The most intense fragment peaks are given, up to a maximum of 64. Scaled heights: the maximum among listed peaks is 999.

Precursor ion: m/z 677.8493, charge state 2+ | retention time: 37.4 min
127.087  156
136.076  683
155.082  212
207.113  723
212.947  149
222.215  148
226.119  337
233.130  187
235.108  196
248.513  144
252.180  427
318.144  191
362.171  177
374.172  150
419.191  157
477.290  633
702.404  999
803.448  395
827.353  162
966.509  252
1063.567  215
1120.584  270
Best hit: AYGPYTPQPQPK(+8)
Reliability: confident, 99%
Formula: C57[13C]6H91N13[15N]2O18; Theoretical neutral mass: 1353.6809 Da; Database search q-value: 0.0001; Source protein: Forkhead box protein C1 (FOXC1, Q12948); Location: 63-74; Taxon: Homo sapiens; Observed mass: 1353.684 Da; Residues the ladder does not order: A1-Y2, P7-Q8, P9-Q10, P11-K12
Assigned peaks:
- y2, 252.180
- y4, 477.290
- y6, 702.404
- y7, 803.448
- y8, 966.509
- y9, 1063.567
- y10, 1120.584
- b2, 235.108
- a2, 207.113
- internal-GP-CO, 127.087
- internal-GP, 155.082
- internal-PQ, 226.119
- internal-YGP, 318.144
- internal-PYT, 362.171
- internal-GPYT, 419.191
- Y immonium, 136.076

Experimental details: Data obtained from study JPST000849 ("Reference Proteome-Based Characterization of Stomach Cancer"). Biological source: Homo sapiens. Recorded for this sample: strain: MKN-74; material: cells; health: stomach cancer; fraction: fraction 7. Protease used: trypsin. Data were collected with HCD fragmentation on Q Exactive.